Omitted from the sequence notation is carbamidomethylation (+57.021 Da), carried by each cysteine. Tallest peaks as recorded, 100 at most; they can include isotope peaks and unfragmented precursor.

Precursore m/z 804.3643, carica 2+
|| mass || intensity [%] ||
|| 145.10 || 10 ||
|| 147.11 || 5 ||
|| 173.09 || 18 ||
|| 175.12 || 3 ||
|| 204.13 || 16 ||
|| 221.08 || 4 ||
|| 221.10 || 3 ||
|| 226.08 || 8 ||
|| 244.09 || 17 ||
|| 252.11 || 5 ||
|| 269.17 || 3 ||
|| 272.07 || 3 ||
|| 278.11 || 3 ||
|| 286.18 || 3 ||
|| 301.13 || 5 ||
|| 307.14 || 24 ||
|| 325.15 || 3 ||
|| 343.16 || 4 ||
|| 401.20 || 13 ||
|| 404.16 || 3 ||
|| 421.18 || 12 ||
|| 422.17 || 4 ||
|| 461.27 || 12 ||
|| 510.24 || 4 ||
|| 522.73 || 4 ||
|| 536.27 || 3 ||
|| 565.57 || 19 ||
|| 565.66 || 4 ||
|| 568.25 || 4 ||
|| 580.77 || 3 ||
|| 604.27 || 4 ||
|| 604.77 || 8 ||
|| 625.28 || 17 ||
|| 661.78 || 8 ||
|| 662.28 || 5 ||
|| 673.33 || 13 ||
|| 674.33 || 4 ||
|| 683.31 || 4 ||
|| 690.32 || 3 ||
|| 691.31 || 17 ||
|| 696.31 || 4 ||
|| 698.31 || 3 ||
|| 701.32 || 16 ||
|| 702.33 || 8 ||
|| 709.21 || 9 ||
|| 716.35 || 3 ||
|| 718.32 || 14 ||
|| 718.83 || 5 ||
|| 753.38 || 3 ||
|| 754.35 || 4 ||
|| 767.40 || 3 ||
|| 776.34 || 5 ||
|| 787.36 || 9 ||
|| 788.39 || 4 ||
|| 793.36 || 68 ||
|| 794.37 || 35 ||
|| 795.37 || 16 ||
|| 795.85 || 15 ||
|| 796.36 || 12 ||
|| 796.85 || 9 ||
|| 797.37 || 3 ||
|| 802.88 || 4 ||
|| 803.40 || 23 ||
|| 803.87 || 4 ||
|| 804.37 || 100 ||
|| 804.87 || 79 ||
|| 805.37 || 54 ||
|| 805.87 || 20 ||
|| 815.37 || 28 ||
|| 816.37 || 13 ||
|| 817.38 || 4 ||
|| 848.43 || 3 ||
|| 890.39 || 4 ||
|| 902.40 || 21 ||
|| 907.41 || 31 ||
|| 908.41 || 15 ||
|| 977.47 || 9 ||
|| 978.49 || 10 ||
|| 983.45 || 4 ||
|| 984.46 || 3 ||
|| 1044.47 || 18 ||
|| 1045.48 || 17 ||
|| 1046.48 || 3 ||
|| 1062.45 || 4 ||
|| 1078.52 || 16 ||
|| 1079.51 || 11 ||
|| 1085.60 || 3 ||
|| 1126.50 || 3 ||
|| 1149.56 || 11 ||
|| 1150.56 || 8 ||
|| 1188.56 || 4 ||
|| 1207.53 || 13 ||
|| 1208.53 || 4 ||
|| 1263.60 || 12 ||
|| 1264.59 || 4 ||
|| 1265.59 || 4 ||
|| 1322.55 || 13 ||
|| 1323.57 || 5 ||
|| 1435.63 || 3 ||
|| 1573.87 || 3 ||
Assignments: 145.10 (a2) | 147.11 (y1) | 173.09 (b2) | 252.11 (internal HN) | 286.18 (b3) | 301.13 (internal YH) | 307.14 (y2) | 401.20 (b4) | 404.16 (y3-NH3) | 421.18 (y3) | 522.73 (y9^2) | 568.25 (y4) | 604.27 (y10^2) | 625.28 (y5) | 661.78 (y11^2) | 662.28 (y11^2 isotope) | 673.33 (a6) | 674.33 (a6 isotope) | 683.31 (b6-H2O) | 696.31 (y6) | 701.32 (b6) | 702.33 (b6 isotope) | 718.32 (y12^2) | 718.83 (y12^2 isotope) | 776.34 (y7-NH3) | 793.36 (y7) | 794.37 (y7 isotope) | 795.37 (y7 2nd isotope) | 795.85 (prec-NH3^2) | 796.36 (y7 3rd isotope) | 804.37 (prec^2) | 804.87 (prec^2 isotope) | 805.37 (prec^2 2nd isotope) | 805.87 (prec^2 3rd isotope) | 815.37 (b7) | 816.37 (b7 isotope) | 890.39 (y8-NH3) | 907.41 (y8) | 908.41 (y8 isotope) | 983.45 (b9) | 984.46 (b9 isotope) | 1044.47 (y9) | 1207.53 (y10) | 1208.53 (y10 isotope) | 1322.55 (y11) | 1323.57 (y11 isotope) | 1435.63 (y12)
Candidate sequences: {"TALDYHNPAGFNCK": "99%"}
Calculated monoisotopic mass: 1606.7198 Da; Explained intensity: 67%; Bonds covered: 12 of 13; Neutral mass: 1606.714 Da; Order taken from the database: T1-A2

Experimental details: Origin (species): Homo sapiens. Experimental condition: strain: NB4; material: cells; medium: RPMI-1640; method: label-free nanoLC-MS/MS, Q Exactive, Top10 HCD. The method of fragmentation was HCD.